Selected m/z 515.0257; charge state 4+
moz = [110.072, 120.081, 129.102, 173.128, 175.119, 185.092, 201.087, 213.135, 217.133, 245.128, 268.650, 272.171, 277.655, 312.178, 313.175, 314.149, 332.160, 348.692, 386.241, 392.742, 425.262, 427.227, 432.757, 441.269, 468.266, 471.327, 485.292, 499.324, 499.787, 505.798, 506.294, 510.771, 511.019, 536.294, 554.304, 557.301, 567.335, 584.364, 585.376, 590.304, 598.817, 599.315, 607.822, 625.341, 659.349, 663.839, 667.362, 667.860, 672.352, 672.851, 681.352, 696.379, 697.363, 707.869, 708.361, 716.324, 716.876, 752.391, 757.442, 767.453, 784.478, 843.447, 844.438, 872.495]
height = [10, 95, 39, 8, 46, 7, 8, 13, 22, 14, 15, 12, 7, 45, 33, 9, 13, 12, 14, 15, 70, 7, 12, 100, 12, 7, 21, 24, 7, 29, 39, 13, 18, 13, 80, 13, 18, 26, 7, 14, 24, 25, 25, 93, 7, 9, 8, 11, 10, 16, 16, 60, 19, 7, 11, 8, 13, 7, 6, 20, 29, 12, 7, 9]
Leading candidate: KGSILKNQEDTFAAELHR (prob. 99%)
Modifications: none
Formula: C89H145N27O29
Error: +1.7 ppm
Bond coverage: 11 of 17
Species: Homo sapiens
Neutral mass: 2056.074 Da
Stretches of unproven order: K1-I4, K6-E9
Explained peaks: 110.072 (immonium H); 120.081 (immonium F); 175.119 (y1); 201.087 (AE internal); 213.135 (y3 2+); 268.650 (y4-H2O 2+); 277.655 (y4 2+); 312.178 (y2); 313.175 (y5 2+); 348.692 (y6 2+); 386.241 (b4); 425.262 (y3); 471.327 (a5); 499.324 (b5); 499.787 (b9 2+); 510.771 (p-NH3 4+); 511.019 (p-NH3 4+ iso1); 536.294 (y4-H2O); 554.304 (y4); 557.301 (b10 2+); 598.817 (b11-H2O 2+); 599.315 (b11-NH3 2+); 607.822 (b11 2+); 625.341 (y5); 672.352 (b12-H2O 2+); 672.851 (b12-NH3 2+); 681.352 (b12 2+); 696.379 (y6); 707.869 (b13-H2O 2+); 708.361 (b13-NH3 2+); 716.876 (b13 2+); 752.391 (b14 2+); 843.447 (y7)

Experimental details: Species: Homo sapiens. Protease: trypsin. The data were collected using HCD fragmentation.